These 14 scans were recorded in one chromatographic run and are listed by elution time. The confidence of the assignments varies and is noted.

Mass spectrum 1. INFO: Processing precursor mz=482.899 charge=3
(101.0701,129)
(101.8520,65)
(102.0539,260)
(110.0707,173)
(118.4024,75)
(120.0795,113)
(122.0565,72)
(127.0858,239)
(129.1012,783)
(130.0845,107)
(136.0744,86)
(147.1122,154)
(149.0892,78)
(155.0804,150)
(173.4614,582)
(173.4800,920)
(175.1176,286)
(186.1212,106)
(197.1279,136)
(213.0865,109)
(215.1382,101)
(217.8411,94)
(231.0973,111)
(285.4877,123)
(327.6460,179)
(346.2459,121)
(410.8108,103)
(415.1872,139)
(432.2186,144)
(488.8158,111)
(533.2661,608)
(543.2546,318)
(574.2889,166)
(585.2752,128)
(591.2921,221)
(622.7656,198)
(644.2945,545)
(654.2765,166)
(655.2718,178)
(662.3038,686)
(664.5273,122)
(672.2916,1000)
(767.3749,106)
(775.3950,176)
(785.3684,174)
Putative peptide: QREEEIETQER
P(correct): 98%
Calculated mass: 1445.6746 Da; Share of listed intensity explained: 50%; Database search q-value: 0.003; Residues the ladder does not order: Q1-E4, Q9-E10
Fragment matches: 672.2916 = b5; 662.3038 = y5; 533.2661 = y4; 644.2945 = y5-H2O; 543.2546 = b4; 175.1176 = y1; 102.0539 = immonium E; 327.6460 = b5-H2O(2+); 655.2718 = b5-NH3; 775.3950 = y6; 785.3684 = b6; 654.2765 = b5-H2O; 432.2186 = y3; 415.1872 = y3-NH3; 101.0701 = a1; 231.0973 = ET internal; 213.0865 = ET-H2O internal; 767.3749 = b6-H2O

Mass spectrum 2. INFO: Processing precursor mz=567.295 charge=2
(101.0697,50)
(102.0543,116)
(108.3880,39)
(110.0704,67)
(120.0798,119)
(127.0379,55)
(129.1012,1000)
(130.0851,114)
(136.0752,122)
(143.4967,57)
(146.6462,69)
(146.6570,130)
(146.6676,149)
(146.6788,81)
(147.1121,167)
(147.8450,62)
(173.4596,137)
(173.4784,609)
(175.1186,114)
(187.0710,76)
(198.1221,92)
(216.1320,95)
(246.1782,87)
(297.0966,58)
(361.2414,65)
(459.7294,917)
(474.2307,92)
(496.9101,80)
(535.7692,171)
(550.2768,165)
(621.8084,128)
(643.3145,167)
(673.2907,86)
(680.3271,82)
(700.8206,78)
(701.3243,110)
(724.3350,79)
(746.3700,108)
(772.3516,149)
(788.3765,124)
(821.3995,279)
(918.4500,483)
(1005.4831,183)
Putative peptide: KSPPDEAYVK
P(correct): 90%
Calculated mass: 1132.5764 Da; Share of listed intensity explained: 51%; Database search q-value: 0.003; Residues the ladder does not order: P4-Y8
Fragment matches: 129.1012 = y1-H2O; 459.7294 = y8(2+); 918.4500 = y8; 821.3995 = y7; 1005.4831 = y9; 147.1121 = y1; 136.0752 = immonium Y; 102.0543 = immonium E; 130.0851 = y1-NH3; 216.1320 = b2; 198.1221 = b2-H2O; 246.1782 = y2

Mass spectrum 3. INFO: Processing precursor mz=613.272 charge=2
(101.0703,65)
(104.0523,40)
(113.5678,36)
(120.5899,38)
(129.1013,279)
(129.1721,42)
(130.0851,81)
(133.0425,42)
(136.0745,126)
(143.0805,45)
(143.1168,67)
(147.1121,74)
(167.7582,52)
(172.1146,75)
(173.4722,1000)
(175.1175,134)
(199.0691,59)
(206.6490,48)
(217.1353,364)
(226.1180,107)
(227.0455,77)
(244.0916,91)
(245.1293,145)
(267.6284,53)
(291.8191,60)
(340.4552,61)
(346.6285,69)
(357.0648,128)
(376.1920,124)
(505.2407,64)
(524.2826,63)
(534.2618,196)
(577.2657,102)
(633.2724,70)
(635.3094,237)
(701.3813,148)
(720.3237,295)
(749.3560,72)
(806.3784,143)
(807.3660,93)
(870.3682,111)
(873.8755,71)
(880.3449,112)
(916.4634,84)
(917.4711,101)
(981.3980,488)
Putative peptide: MLTC[Carbamidomethyl]SQEGSGR
P(correct): 85%
Calculated mass: 1224.5227 Da; Share of listed intensity explained: 31%; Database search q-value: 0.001; Residues the ladder does not order: M1-L2, S5-Q6, G8-G10
Fragment matches: 981.3980 = y9; 217.1353 = a2; 720.3237 = y7; 245.1293 = b2; 175.1175 = y1; 376.1920 = y4; 880.3449 = y8; 101.0703 = immonium Q; 505.2407 = y5; 133.0425 = immonium C(cam); 104.0523 = immonium M

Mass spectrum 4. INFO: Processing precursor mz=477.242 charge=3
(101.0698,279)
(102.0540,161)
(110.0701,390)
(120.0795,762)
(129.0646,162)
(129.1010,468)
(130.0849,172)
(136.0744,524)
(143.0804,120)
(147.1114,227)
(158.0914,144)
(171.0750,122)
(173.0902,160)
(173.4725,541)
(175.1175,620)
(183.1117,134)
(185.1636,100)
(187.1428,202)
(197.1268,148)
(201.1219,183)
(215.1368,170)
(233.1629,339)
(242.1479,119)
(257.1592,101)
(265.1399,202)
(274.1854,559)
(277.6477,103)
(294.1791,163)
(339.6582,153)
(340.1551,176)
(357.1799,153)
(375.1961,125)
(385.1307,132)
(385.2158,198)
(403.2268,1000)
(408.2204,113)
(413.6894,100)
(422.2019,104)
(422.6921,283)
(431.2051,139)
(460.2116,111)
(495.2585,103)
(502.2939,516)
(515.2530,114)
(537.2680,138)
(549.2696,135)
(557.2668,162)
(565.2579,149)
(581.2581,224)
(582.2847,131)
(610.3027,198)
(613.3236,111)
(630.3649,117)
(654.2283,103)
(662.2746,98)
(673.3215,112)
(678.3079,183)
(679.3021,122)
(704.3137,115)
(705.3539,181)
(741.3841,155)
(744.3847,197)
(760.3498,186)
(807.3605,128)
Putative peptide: none found

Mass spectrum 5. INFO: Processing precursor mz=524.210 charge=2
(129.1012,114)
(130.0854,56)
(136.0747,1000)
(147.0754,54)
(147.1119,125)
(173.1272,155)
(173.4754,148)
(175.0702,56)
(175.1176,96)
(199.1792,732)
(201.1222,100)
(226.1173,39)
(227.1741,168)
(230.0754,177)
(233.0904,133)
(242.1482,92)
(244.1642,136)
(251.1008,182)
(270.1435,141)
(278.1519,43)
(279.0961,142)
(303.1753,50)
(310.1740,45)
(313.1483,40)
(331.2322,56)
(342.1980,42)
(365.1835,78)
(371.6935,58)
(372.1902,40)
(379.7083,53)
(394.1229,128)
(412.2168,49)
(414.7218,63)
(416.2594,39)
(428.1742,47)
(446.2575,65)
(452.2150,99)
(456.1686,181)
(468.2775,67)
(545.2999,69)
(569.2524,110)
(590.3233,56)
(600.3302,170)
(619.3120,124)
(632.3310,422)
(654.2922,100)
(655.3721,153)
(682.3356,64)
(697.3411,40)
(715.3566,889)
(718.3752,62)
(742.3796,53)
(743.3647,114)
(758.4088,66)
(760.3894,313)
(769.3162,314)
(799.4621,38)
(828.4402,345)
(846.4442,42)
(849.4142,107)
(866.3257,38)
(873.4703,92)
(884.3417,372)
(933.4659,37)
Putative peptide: YDDMASAM[Oxidation]K
P(correct): 85%
Calculated mass: 1046.4049 Da; Share of listed intensity explained: 30%; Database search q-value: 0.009; Residues the ladder does not order: M4-A5, A7-M8
Fragment matches: 136.0747 = immonium Y; 884.3417 = y8; 769.3162 = y7; 251.1008 = a2; 279.0961 = b2; 394.1229 = b3; 147.1119 = y1; 129.1012 = y1-H2O; 654.2922 = y6; 452.2150 = y4; 365.1835 = y3; 130.0854 = y1-NH3; 866.3257 = y8-H2O

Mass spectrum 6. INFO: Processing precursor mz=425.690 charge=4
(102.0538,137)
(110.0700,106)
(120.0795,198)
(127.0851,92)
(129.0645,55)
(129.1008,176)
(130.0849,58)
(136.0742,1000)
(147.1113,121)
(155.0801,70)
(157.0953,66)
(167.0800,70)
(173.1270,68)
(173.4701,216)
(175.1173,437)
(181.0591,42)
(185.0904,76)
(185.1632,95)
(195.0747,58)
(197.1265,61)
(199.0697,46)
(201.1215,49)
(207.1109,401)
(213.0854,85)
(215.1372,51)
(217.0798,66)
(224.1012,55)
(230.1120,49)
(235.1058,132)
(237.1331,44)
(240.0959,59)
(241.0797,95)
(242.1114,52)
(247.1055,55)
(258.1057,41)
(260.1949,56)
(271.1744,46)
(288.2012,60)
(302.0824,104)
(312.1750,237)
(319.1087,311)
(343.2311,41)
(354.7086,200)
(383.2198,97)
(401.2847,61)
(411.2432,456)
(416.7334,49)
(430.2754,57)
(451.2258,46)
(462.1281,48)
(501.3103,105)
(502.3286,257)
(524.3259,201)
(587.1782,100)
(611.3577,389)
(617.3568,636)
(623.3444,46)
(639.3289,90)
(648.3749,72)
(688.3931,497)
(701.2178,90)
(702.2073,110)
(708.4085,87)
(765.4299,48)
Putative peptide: unassigned

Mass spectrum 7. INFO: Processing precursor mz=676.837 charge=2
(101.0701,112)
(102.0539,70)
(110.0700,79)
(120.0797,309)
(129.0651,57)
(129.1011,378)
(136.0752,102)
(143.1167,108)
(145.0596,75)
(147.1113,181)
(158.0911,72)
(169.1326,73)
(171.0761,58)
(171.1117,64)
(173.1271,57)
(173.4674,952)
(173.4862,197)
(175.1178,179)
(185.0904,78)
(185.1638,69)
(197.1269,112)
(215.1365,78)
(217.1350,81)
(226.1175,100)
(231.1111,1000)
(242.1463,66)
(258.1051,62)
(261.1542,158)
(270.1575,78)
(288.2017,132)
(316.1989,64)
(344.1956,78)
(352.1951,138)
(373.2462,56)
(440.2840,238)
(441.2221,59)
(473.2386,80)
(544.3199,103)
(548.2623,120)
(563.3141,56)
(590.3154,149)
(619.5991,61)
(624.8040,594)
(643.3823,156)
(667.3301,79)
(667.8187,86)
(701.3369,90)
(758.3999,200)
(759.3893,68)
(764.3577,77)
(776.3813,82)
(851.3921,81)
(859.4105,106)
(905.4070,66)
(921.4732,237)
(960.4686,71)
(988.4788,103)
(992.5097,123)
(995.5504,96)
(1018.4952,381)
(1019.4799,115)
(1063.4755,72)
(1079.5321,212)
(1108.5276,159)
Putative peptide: no peptide assigned

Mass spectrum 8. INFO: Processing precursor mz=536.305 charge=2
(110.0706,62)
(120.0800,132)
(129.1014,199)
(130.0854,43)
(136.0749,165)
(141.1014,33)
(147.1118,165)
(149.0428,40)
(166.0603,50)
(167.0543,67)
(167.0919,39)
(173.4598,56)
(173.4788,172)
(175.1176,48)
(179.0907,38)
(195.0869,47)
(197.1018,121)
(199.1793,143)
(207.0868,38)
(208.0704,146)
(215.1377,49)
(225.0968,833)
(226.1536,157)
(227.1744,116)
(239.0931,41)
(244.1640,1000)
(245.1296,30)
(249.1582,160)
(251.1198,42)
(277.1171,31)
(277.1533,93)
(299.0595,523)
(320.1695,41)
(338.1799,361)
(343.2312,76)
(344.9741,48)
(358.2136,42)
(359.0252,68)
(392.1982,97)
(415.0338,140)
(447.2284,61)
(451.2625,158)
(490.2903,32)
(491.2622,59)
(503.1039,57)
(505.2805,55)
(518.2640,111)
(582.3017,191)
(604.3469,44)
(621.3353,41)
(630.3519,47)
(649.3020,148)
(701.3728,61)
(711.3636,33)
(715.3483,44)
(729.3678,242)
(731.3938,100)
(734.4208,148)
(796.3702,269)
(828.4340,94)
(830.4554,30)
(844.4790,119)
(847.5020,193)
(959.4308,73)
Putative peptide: unassigned

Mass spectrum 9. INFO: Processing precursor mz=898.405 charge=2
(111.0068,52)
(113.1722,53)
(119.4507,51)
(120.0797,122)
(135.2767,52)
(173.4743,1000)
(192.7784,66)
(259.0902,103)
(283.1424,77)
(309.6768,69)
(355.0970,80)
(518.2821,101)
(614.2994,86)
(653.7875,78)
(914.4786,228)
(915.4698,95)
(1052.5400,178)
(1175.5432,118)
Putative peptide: EEFSQTC[Carbamidomethyl]PADIEIEK
P(correct): 90%
Calculated mass: 1794.7982 Da; Share of listed intensity explained: 26%; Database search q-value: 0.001; Residues the ladder does not order: F3-Q5, T6-C7, P8-I11, E12-K15
Fragment matches: 914.4786 = y8; 120.0797 = immonium F; 1175.5432 = y10; 259.0902 = b2; 518.2821 = y4

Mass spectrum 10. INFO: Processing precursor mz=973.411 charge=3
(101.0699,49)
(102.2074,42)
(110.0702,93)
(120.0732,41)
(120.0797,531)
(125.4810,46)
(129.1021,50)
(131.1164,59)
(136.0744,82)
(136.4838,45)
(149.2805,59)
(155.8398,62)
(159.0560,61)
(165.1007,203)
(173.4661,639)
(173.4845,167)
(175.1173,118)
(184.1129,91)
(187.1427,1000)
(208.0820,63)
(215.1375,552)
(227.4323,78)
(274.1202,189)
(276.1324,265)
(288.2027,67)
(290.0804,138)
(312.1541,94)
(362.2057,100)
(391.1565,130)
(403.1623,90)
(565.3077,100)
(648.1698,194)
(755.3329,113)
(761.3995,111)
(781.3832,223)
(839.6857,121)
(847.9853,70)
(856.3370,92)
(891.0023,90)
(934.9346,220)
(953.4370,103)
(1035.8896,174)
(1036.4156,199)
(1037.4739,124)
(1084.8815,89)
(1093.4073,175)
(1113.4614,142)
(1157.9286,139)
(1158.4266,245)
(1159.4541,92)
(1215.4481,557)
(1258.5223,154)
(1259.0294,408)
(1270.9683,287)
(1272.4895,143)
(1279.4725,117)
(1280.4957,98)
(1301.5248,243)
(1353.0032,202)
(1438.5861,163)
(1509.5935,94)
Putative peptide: IC[Carbamidomethyl]EPC[Carbamidomethyl]DC[Carbamidomethyl]DPHGSLNGGLC[Carbamidomethyl]DSATDVLR
P(correct): 60%
Fragment matches: 1259.0294 = y23(2+) iso1; 1158.4266 = b21(2+); 934.9346 = y18(2+); 274.1202 = b2; 1258.5223 = y23(2+); 175.1173 = y1; 761.3995 = y7; 110.0702 = immonium H; 403.1623 = b3; 288.2027 = y2
Probable second peptide in the scan: TLFQDEDDDEMAAHSTC[Carbamidomethyl]GDSEYNLR (3+), giving 215.1375 = b2; 362.2057 = b3; 565.3077 = y4; 1301.5248 = y11; 1438.5861 = y12

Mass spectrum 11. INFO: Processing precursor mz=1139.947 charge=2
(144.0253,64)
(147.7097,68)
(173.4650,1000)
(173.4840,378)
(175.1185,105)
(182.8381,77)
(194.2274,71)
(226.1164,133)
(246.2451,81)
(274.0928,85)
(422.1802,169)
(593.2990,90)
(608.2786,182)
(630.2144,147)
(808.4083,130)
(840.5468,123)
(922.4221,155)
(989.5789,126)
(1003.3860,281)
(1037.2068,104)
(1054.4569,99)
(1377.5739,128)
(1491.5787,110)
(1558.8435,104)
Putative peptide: DGTPQC[Carbamidomethyl]EDC[Carbamidomethyl]YMNSLSVC[Carbamidomethyl]SR
P(correct): 90%
Calculated mass: 2277.8759 Da; Share of listed intensity explained: 28%; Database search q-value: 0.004; Residues the ladder does not order: D1-T3, P4-E7, D8-N12, S13-L14, S15-V16, C17-S18
Fragment matches: 1003.3860 = y16(2+); 608.2786 = y5; 422.1802 = y3; 630.2144 = PQC[Carbamidomethyl]ED internal; 808.4083 = y7; 1491.5787 = y12; 175.1185 = y1

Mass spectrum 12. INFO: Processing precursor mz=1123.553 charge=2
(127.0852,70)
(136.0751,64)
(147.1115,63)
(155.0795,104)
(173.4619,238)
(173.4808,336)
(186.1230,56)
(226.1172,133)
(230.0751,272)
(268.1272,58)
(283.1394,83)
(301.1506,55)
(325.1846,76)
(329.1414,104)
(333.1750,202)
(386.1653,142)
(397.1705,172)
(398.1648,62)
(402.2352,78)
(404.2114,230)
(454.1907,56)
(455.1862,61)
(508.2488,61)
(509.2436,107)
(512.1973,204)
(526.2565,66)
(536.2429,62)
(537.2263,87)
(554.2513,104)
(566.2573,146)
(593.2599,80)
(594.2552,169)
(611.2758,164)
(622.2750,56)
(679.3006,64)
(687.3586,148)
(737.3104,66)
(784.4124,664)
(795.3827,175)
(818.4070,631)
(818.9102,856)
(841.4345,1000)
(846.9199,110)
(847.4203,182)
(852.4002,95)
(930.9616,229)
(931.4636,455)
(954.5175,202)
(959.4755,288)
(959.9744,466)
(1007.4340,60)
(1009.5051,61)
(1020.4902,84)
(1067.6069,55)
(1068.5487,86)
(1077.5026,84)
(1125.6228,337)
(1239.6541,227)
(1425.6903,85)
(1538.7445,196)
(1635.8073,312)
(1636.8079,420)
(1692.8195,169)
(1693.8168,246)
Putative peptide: no confident match

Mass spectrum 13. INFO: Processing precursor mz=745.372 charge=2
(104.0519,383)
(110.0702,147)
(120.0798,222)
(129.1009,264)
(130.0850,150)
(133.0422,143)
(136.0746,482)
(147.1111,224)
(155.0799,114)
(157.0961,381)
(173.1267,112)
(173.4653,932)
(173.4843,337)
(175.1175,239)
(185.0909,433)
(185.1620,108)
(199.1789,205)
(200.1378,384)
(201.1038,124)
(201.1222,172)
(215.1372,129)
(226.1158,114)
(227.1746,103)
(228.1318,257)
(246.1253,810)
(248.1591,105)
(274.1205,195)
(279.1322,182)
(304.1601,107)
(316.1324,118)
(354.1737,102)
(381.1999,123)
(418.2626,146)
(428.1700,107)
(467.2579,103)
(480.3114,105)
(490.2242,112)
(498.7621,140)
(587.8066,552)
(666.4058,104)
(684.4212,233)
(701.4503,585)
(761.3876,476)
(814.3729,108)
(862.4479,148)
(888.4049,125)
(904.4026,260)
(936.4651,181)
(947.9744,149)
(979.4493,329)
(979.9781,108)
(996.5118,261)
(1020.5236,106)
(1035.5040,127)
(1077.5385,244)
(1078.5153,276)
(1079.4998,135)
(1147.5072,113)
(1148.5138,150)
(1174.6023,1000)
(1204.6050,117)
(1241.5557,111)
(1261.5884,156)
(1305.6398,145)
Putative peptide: SPMPGSADLC[Carbamidomethyl]LITK
P(correct): 75%
Fragment matches: 1174.6023 = y11; 587.8066 = y11(2+); 185.0909 = b2; 104.0519 = immonium M; 157.0961 = a2; 129.1009 = y1-H2O; 1077.5385 = y10; 147.1111 = y1; 130.0850 = y1-NH3; 862.4479 = y7; 1305.6398 = y12; 133.0422 = immonium C(cam); 316.1324 = b3; 1020.5236 = y9; 248.1591 = y2; 467.2579 = y8(2+)

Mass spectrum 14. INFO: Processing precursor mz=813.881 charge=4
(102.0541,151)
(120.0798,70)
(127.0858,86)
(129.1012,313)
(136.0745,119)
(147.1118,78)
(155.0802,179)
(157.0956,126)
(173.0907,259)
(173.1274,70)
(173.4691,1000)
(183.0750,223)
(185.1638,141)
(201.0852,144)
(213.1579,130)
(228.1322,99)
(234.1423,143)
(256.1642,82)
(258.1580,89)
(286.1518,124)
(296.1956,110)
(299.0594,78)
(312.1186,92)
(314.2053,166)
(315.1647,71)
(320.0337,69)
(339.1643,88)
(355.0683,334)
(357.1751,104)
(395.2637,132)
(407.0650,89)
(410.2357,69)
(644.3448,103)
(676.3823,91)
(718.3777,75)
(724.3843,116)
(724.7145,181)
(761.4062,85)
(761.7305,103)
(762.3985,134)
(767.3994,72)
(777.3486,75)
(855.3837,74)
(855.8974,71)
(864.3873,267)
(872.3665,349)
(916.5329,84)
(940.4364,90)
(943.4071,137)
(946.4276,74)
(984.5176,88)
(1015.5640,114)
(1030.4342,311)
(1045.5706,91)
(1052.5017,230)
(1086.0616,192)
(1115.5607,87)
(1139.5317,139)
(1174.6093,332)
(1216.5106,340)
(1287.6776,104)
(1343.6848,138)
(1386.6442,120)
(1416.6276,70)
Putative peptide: not identified

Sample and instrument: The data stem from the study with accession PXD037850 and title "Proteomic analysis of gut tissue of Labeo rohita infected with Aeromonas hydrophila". The biological source of the sample is Labeo rohita. Sample conditions: material: intestine tissue; treatment: vehicle (PBS injection); time: 48 hours post infection. Protease for the digest: trypsin. Precursors were fragmented using HCD; instrument: Orbitrap Fusion.